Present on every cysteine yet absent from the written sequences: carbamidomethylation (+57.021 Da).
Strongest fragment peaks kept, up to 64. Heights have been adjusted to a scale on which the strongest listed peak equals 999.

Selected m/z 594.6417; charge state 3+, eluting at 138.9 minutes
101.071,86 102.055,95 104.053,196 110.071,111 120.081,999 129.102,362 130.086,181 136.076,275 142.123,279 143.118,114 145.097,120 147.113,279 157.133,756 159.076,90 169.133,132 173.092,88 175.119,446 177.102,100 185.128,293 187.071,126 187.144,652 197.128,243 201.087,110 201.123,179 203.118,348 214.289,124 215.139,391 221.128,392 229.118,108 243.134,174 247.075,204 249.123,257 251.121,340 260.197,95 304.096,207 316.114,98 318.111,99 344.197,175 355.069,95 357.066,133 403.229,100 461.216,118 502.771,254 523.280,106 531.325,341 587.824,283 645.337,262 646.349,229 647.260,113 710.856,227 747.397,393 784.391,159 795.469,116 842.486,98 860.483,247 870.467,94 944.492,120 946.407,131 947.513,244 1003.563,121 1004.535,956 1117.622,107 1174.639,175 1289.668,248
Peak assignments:
104.053 → M immonium
120.081 → F immonium
175.119 → y1
187.144 → a2
197.128 → b2-H2O
201.123 → int. SL
215.139 → b2
221.128 → int. TF-CO
229.118 → int. ID
247.075 → int. MD
249.123 → int. TF
304.096 → int. MDG
344.197 → b3-H2O
403.229 → y3
502.771 → y9++
531.325 → y4
587.824 → y11++
645.337 → y12++
646.349 → y5
710.856 → y13++
747.397 → y6
784.391 → y14++
860.483 → y7
947.513 → y8
1004.535 → y9
1117.622 → y10
1174.639 → y11
1289.668 → y12
Peptide candidates: {"ITFMDGLGSLTDKIDR": "99%"}
Elemental formula: C77H128N20O26S
Calculated mass: 1780.9029 Da
Observed mass: 1780.903 Da
Residues the ladder does not order: I1-T2, I14-D15

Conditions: The sample: organism: microbial mat metagenome (Epsilon- and Gammaproteobacteria); material: filamentous microbial biofilm; setting: shallow-water marine gas vent, about 3 m depth; extract: total protein, Laemmli buffer and urea, in-gel trypsin digest; method: label-free nanoLC-MS/MS, C18, Q Exactive HF, data-dependent acquisition. The proteins had been digested by trypsin.